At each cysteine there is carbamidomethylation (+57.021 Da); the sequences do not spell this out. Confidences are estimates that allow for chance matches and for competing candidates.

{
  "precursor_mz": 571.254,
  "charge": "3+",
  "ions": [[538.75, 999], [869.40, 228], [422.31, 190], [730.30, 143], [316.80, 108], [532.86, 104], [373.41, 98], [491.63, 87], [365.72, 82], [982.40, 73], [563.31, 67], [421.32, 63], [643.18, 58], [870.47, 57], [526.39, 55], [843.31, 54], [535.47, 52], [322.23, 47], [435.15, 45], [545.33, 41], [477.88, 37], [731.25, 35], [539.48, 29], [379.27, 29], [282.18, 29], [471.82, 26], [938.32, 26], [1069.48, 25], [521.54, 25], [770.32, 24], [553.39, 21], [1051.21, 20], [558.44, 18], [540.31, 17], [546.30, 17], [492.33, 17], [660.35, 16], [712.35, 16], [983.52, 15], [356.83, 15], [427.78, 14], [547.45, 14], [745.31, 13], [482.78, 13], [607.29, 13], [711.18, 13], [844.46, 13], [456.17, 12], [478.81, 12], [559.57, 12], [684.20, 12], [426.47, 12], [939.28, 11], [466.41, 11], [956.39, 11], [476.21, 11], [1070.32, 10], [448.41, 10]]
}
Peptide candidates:
  APDHADYVIS[+79.9663]PSFGR, tentative, 50%
  APDHADYVISPS[+79.9663]FGR, tentative, 45%
Protein: Probable alkaline/neutral invertase B (INVB, Q9SW48)
Species: Arabidopsis thaliana
Precursor neutral mass: 1710.740 Da
Matched peaks, assuming the first: {"538.75": "parent-H3PO4+++", "869.40": "b8", "422.31": "y7++", "730.30": "y6", "316.80": "y6-H3PO4++", "373.41": "y7-H3PO4++", "491.63": "b9++", "365.72": "y6++", "982.40": "b9", "563.31": "y5", "421.32": "b4", "870.47": "b8 M+1", "526.39": "b10-H3PO4++", "843.31": "y7", "435.15": "b8++", "545.33": "y5-H2O", "731.25": "y6 M+1", "379.27": "y3", "282.18": "y5++", "471.82": "y8++", "770.32": "b7", "553.39": "y9++", "546.30": "y5-H2O M+1", "983.52": "b9 M+1"}

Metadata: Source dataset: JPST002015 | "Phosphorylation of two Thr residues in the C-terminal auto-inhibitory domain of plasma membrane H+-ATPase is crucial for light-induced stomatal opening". Sample species: Arabidopsis thaliana. Recorded for this sample: material: guard cell protoplasts; extract: phosphopeptides (HAMMOC enrichment). Peptides were produced with trypsin as the protease. Source instrument: LTQ Orbitrap. Fragment m/z values are accurate only to about 0.5.